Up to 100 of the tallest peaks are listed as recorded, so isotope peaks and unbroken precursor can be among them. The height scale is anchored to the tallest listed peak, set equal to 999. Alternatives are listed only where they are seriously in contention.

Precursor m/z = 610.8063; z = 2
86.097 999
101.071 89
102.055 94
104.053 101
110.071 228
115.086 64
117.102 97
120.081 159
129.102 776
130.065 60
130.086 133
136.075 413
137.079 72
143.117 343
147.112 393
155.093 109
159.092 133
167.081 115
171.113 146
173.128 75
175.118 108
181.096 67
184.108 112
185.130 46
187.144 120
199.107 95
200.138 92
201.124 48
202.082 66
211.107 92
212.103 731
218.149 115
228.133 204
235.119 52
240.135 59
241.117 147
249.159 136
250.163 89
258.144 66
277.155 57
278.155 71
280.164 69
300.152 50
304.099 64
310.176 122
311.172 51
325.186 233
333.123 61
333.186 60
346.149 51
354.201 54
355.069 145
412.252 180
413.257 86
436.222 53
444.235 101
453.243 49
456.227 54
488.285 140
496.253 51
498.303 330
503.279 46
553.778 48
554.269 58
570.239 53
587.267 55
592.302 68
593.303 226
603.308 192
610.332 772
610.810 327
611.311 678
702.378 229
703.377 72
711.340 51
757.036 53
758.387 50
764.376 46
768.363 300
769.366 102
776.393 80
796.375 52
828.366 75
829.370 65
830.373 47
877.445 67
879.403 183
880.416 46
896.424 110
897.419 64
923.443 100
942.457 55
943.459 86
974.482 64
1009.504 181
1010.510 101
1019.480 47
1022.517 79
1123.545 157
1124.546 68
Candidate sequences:
1. PNLQGTNWYK: 0.99
PTMs: none
Formula: C56H81N15O16
Calculated monoisotopic mass: 1219.5986 Da
Precursor error: -0.4 ppm
Bond coverage: 8 of 9
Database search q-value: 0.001
Marked peaks: 147.112 (y1) | 310.176 (y2) | 496.253 (y3) | 711.340 (y5) | 768.363 (y6) | 896.424 (y7) | 1009.504 (y8) | 1123.545 (y9) | 212.103 (b2) | 325.186 (b3) | 453.243 (b4) | 129.102 (y1-H2O) | 130.086 (y1-NH3) | 879.403 (y7-NH3) | 436.222 (b4-NH3) | 593.303 (b6-H2O) | 184.108 (a2) | 86.097 (Imm-L/I) | 101.071 (Imm-Q) | 136.075 (Imm-Y) | 159.092 (Imm-W) | 137.079 (Imm-Y isotope) | 769.366 (y6 isotope) | 897.419 (y7 isotope) | 1010.510 (y8 isotope) | 1124.546 (y9 isotope)

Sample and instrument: The material is from Maribacter sp. MAR_2009_72. Sample details: strain: MAR_2009_72 (DSM 29384); material: cells; medium: HaHa_100V with 0.3 g/L casamino acids; treatment: galactose; dose: 2 g/L; time: harvest at OD600 0.25. enzyme=trypsin. The spectra come from Q Exactive HF, and fragmentation was by HCD.